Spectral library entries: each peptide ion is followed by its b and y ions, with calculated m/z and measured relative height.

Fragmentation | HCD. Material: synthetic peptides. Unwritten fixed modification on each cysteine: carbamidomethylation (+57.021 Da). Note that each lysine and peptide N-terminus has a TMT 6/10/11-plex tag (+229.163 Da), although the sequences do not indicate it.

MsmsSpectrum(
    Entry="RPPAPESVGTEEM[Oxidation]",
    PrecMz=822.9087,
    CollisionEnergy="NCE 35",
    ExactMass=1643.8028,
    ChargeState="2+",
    mz=np.array([675.864, 386.271, 740.386, 166.053, 611.343, 560.819, 439.258, 651.414, 482.774, 877.509, 532.309, 295.096, 1120.631, 1350.721, 964.541, 1063.610, 1221.679, 1259.546, 1479.764]),
    rel=np.array([100.0, 84.0, 73.0, 63.0, 41.0, 36.0, 35.0, 32.0, 31.0, 25.0, 22.0, 21.0, 17.0, 15.0, 14.0, 14.0, 10.0, 5.0, 5.0]),
    label=["b11++", "b1+", "b12++", "y1+", "b10++", "b9++", "b6++", "b4+", "b7++", "b6+", "b8++", "y2+", "b9+", "b11+", "b7+", "b8+", "b10+", "y12+", "b12+"]
)

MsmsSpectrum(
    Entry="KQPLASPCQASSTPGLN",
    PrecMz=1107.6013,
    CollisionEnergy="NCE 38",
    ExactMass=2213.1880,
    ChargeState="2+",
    mz=np.array([400.219, 715.487, 587.428, 996.661, 1083.693, 734.921, 925.624, 770.440, 670.892, 246.145, 133.061, 813.956, 303.166, 501.267, 812.539, 1340.776, 1468.835, 857.472, 907.995]),
    rel=np.array([100.0, 82.0, 62.0, 56.0, 53.0, 50.0, 40.0, 29.0, 24.0, 22.0, 20.0, 20.0, 11.0, 11.0, 5.0, 5.0, 5.0, 4.0, 3.0]),
    label=["y4+", "b2+", "b1+", "b5+", "b6+", "b9++", "b4+", "b10++", "b8++", "y2+", "y1+", "b11++", "y3+", "y5+", "b3+", "b8+", "b9+", "b12++", "b13++"]
)

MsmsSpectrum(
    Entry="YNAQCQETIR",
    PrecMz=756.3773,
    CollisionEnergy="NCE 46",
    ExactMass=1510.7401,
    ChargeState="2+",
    mz=np.array([175.119, 507.276, 706.372, 578.314, 393.234, 389.251, 288.203, 866.403, 646.352, 518.293, 806.383, 994.461, 1005.478, 1119.521, 1123.504, 934.441]),
    rel=np.array([100.0, 84.0, 61.0, 60.0, 45.0, 28.0, 21.0, 14.0, 9.0, 8.0, 7.0, 7.0, 7.0, 7.0, 5.0, 4.0]),
    label=["y1+", "b2+", "b4+", "b3+", "b1+", "y3+", "y2+", "b5+", "y5+", "y4+", "y6+", "b6+", "y8+", "y9+", "b7+", "y7+"]
)

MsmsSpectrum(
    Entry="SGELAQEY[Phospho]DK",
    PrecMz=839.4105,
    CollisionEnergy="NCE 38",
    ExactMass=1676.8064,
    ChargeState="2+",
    mz=np.array([376.276, 503.266, 616.350, 687.387, 317.202, 815.446, 374.224, 734.332, 944.489, 491.303, 1062.471, 1302.545, 863.375, 1175.555, 1187.518, 1361.619]),
    rel=np.array([100.0, 63.0, 36.0, 28.0, 22.0, 17.0, 13.0, 12.0, 12.0, 11.0, 9.0, 9.0, 5.0, 4.0, 3.0, 3.0]),
    label=["y1+", "b3+", "b4+", "b5+", "b1+", "b6+", "b2+", "y3+", "b7+", "y2+", "y6+", "b9+", "y4+", "y7+", "b8+", "y9+"]
)